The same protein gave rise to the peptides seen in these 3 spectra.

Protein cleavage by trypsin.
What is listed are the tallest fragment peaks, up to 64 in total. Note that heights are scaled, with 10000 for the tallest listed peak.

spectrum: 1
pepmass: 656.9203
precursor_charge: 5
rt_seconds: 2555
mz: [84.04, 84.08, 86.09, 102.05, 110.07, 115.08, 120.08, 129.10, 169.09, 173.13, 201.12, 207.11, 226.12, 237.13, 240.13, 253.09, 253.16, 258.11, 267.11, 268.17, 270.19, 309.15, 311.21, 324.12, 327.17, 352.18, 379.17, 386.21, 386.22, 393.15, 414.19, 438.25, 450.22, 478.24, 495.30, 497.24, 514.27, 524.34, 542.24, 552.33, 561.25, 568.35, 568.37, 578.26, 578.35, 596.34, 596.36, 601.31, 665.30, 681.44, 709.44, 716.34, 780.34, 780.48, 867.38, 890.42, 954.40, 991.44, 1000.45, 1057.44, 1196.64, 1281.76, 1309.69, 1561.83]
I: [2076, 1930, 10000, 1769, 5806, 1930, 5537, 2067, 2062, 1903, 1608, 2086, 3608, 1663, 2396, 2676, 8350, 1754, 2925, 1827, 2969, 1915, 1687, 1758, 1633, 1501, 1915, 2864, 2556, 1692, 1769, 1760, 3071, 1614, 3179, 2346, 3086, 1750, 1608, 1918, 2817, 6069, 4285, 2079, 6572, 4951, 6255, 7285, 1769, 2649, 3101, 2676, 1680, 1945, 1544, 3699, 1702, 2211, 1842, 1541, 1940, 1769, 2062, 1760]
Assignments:
379.17,y3
450.22,y4
578.26,y5
665.30,y6
780.34,y7
867.38,y8
954.40,y9
270.19,b2
495.30,b4
596.36,b5
709.44,b6
780.48,b7
1196.64,b11
1309.69,b12
1561.83,b14
386.22,y4-CH4SO
514.27,y5-CH4SO
561.25,y5-NH3
601.31,y6-CH4SO
716.34,y7-CH4SO
991.44,y10-CH4SO
253.16,b2-NH3
578.35,b5-H2O
568.35,a5
681.44,a6
309.15,int(PQT-H2O)
327.17,int(PQT)
84.04,imm(E-H2O)
86.09,imm(L/I)
102.05,imm(E)
110.07,imm(H)
Possible peptides:
* IRPQTIAAEDTLHDM(+15.99)GIFSITSSDSQAM(+15.99)GR (99%)

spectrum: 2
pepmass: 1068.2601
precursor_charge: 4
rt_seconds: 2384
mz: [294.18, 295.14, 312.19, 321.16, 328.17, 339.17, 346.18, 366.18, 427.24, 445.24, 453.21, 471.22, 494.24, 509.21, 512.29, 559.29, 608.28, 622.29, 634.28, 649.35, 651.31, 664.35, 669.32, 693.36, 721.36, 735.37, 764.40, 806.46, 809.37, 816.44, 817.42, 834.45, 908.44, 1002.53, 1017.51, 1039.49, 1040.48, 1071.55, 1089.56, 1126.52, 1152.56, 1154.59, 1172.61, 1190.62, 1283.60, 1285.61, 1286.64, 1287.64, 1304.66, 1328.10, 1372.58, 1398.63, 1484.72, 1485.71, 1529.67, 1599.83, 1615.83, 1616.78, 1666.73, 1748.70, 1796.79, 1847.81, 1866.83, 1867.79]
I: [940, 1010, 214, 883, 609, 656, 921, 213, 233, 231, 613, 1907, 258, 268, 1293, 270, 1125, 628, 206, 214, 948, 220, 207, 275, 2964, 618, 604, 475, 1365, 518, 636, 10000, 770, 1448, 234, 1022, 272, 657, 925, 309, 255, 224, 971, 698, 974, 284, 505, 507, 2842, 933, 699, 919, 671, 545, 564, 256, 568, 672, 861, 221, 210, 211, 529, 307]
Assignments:
512.29,y4
649.35,y5
809.37,y6
908.44,y7
1039.49,y8
1152.56,y9
1283.60,y10
1398.63,y11
1529.67,y12
1666.73,y13
1866.83,y15
1328.10,y22²⁺
494.24,b5
608.28,b6
721.36,b7
834.45,b8
1002.53,b10
1089.56,b11
1190.62,b12
1304.66,b13
1615.83,b16
339.17,b4-H2O
816.44,b8-H2O
817.42,b8-NH3
1071.55,b11-H2O
1172.61,b12-H2O
1286.64,b13-H2O
1287.64,b13-NH3
1484.72,b15-H2O
1485.71,b15-NH3
693.36,a7
806.46,a8
294.18,int(PTI-H2O)
312.19,int(PTI)
328.17,int(PFT-H2O)
346.18,int(PFT)
366.18,int(HLD)
445.24,int(PFTV)
471.22,int(PASTN)
559.29,int(PFTVN)
1040.48,y8 M+1
Possible peptides:
* VAGEHNILPASTNPTIPFTVNTEAEHMDMLMVC(+57.02)HHLDK (99%)

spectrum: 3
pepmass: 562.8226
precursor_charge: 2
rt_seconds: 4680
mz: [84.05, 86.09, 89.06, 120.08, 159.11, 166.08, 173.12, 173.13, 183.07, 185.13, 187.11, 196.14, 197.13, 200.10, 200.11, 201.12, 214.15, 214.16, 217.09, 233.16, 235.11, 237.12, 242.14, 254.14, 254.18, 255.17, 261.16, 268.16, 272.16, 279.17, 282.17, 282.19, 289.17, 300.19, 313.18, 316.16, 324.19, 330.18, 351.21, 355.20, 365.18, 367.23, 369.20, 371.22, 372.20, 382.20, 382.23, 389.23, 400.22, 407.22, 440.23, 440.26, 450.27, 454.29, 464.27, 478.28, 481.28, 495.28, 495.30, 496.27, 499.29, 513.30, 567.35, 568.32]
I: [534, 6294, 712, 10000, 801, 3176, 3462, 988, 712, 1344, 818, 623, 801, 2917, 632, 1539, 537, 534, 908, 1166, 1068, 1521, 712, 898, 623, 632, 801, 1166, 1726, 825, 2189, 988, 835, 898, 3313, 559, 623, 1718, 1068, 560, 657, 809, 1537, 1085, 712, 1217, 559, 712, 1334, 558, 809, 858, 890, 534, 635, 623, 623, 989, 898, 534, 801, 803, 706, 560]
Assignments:
166.08,y1
279.17,y2
187.11,b2
300.19,b3
371.22,b4
499.29,b5
261.16,y2-H2O
282.17,b3-H2O
481.28,b5-H2O
159.11,a2
254.14,int(SLA-H2O)
272.16,int(SLA)
313.18,int(LAQ)
400.22,int(SLAQ)
84.05,imm(Q-NH3)
86.09,imm(L/I)
120.08,imm(F)
Possible peptides:
* VSLAQLFSIF (99%)

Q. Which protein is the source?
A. Urease subunit beta (ureB, P69996, Helicobacter pylori).

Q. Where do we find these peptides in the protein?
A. VAGEHNILPASTNPTIPFTVNTEAEHMDMLMVCHHLDK (289-326), IRPQTIAAEDTLHDMGIFSITSSDSQAMGR (339-368), VSLAQLFSIF (560-569).

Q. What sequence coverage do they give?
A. That is 78 of 569 residues, so 14%.